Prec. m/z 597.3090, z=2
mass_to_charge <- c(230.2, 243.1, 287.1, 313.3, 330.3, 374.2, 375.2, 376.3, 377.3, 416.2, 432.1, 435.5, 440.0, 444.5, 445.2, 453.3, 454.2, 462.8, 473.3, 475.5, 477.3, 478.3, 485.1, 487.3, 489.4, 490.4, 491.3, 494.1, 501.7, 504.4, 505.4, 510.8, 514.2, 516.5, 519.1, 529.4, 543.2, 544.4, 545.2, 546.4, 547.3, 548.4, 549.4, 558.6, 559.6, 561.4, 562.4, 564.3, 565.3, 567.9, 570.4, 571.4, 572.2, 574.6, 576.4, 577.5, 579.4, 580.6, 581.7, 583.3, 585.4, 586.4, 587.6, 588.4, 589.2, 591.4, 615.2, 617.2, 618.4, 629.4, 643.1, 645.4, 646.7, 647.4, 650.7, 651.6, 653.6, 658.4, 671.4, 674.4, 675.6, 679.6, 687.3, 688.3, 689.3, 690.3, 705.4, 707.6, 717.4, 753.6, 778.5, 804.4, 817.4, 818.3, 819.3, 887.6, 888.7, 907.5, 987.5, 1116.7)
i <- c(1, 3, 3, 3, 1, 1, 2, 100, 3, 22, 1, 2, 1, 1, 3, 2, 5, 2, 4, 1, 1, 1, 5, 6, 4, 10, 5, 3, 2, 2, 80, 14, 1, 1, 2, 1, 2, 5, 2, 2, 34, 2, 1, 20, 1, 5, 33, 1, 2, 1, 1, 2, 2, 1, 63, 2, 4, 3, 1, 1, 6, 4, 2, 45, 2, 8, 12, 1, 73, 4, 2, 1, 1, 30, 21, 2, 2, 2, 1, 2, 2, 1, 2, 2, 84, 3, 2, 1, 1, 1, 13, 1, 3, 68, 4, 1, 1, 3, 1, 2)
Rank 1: [Acetyl]-MIEMAAEK[TMT6plex] [0.99]
Monoisotopic mass: 1192.6035 Da; Precursor mass error: -0.0 ppm; Intensity explained: 72%; Bond coverage: 7 of 7; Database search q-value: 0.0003
Peak assignments: 376.3 -> y1; 505.4 -> y2; 576.4 -> y3; 647.4 -> y4; 778.5 -> y5; 907.5 -> y6; 510.8 -> y7²⁺; 287.1 -> b2; 416.2 -> b3; 547.3 -> b4; 618.4 -> b5; 689.3 -> b6; 818.3 -> b7; 487.3 -> y2-H2O; 629.4 -> y4-H2O; 588.4 -> prec-H2O²⁺; 377.3 -> y1 M+1; 548.4 -> b4 M+1; 577.5 -> y3 M+1; 690.3 -> b6 M+1; 819.3 -> b7 M+1

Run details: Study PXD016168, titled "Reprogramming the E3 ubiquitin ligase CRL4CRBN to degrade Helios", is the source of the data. The biological source of the sample is Homo sapiens. The enzyme used for digestion was trypsin. The fragmentation method was CID, and the measurements were made on Orbitrap Fusion Lumos. Fragment m/z values are accurate only to about 0.5.